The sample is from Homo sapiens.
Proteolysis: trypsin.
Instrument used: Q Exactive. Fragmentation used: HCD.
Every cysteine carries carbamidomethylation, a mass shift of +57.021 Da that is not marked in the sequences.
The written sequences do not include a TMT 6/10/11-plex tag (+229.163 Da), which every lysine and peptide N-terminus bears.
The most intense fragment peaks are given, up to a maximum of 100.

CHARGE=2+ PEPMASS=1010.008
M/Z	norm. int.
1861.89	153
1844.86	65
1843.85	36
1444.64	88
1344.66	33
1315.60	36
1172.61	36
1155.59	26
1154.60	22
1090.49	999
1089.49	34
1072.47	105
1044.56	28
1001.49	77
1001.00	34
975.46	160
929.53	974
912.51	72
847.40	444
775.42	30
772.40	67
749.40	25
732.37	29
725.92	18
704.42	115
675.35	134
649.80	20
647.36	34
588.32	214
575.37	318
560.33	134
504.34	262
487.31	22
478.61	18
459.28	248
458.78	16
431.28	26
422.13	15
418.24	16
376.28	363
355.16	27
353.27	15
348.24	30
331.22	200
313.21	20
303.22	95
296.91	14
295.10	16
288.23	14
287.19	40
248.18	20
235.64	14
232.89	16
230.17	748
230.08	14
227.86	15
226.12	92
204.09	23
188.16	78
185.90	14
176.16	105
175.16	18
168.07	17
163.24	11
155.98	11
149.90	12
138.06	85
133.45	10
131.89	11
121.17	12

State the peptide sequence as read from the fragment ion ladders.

Neutral precursor mass: 2018.001 Da, from m/z 1010.008 at charge 2+.

In the y series, reading runs from the C-terminus and begins at water plus a proton (19.018):
y1 376.28: +357.26 = K(+229.16)
y2 504.34: +128.06 = Q
y3 575.37: +71.03 = A
y4 704.42: +129.05 = E
y6 929.53: +225.11 = a gap consistent with P + Q
y7 1044.56: +115.03 = D
y8 1172.61: +128.05 = Q
y10 1344.66: +172.05 = a gap consistent with D + G
From the end of the y ladder to the whole peptide (MH+): 674.35 = a gap of unknown composition

Reading from the N-terminal end, the b series starts at a proton (1.007):
b1 331.22: +330.21 = T with the terminal +229.16
b2 459.28: +128.06 = Q
b3 588.32: +129.04 = E
b4 675.35: +87.03 = S
b5 732.37: +57.02 = G
b6 847.40: +115.03 = D
b7 975.46: +128.06 = Q
b8 1090.49: +115.03 = D
b10 1315.60: +225.11 = a gap consistent with P + Q
b11 1444.64: +129.04 = E
How far from the last b ion to MH+ minus water? 556.36 = a gap of unknown composition

The steps fix TQESGDQD<gap 225.11>EAQK, where a mass stands for residues that they leave open.

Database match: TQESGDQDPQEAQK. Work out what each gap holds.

PQ weighs 225.111, for the gap of 225.11.
The peptide's calculated mass is 2017.996 Da.

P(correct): 99%
Assignments:
m/z 1090.49: b8
m/z 929.53: y6
m/z 230.17: tag ion
m/z 847.40: b6
m/z 376.28: y1
m/z 575.37: y3
m/z 504.34: y2
m/z 459.28: b2
m/z 588.32: b3
m/z 331.22: b1
m/z 975.46: b7
m/z 675.35: b4
m/z 560.33: a3
m/z 704.42: y4
m/z 1072.47: b8-18
m/z 303.22: a1
m/z 226.12: PQ internal
m/z 1444.64: b11
m/z 1001.49: precursor-17(2+)
m/z 912.51: y6-17
m/z 1315.60: b10
m/z 1172.61: y8
m/z 647.36: a4
m/z 1001.00: precursor-18(2+)
m/z 1344.66: y10
m/z 732.37: b5
m/z 1044.56: y7
m/z 355.16: PQE internal
m/z 431.28: a2
m/z 1155.59: y8-17
m/z 487.31: y2-17
m/z 1154.60: y8-18